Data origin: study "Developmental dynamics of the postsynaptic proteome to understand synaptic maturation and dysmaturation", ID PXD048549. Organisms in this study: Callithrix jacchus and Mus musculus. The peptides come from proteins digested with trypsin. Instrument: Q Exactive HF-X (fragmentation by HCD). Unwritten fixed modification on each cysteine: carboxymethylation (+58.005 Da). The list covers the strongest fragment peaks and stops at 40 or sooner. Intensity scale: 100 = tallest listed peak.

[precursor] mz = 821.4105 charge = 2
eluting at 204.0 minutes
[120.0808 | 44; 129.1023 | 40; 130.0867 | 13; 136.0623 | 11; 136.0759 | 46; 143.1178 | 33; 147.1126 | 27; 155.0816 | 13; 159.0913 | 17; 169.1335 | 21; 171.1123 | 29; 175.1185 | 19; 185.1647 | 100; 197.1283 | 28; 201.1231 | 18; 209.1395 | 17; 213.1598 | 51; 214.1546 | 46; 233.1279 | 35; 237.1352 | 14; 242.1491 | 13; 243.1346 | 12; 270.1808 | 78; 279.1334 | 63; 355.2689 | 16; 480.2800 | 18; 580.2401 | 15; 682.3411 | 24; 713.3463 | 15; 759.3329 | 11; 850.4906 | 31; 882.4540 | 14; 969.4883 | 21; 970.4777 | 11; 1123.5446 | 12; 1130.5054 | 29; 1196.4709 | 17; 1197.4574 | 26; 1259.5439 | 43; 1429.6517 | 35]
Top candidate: VIGIECSSISDYAVK (highly likely)
Formula: C71H116N16O26S
Calculated mass: 1640.7967 Da
Precursor error: +5.9 ppm
Matched peaks: 147.1126 is y1; 480.2800 is y4; 682.3411 is y6; 882.4540 is y8; 969.4883 is y9; 1130.5054 is y10; 1259.5439 is y11; 1429.6517 is y13; 213.1598 is b2; 270.1808 is b3; 129.1023 is y1-H2O; 130.0867 is y1-NH3; 185.1647 is a2; 143.1178 is internal IG-CO; 171.1123 is internal IG; 201.1231 is internal SI; 243.1346 is internal IE; 136.0759 is Imm-Y